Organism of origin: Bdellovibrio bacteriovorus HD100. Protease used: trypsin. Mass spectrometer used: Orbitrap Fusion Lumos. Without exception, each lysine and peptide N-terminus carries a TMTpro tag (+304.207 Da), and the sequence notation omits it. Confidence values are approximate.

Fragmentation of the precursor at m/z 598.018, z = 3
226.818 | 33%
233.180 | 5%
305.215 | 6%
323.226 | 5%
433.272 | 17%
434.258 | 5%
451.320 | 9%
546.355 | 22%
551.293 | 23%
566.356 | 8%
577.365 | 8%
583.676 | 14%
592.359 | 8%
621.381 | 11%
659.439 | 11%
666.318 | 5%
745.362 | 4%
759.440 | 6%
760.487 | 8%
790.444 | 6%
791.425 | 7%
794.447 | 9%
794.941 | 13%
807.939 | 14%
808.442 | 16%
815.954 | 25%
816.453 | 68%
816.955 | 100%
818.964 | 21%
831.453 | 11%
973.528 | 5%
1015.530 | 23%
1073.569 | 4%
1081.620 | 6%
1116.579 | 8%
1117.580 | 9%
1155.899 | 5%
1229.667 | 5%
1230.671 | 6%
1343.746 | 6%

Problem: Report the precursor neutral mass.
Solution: The m/z less the proton mass (1.00728), all multiplied by 3, is 1791.032 Da.

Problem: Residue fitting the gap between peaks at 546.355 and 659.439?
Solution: The residue mass of leucine or isoleucine (L/I) is 113.084, which matches the gap of 113.084.

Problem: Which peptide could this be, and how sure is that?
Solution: QLLTPLRDQFTR
How sure: 0.99
Alternatives: none in contention

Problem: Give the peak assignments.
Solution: 1015.530 y8-NH3 | 551.293 y4 | 546.355 b2 | 433.272 b1 | 621.381 b8++ | 659.439 b3 | 1117.580 y9-NH3 M+1 | 760.487 b4 | 1116.579 y9-NH3 | 305.215 intact tag | 1230.671 y10-NH3 M+1 | 666.318 y5 | 1229.667 y10-NH3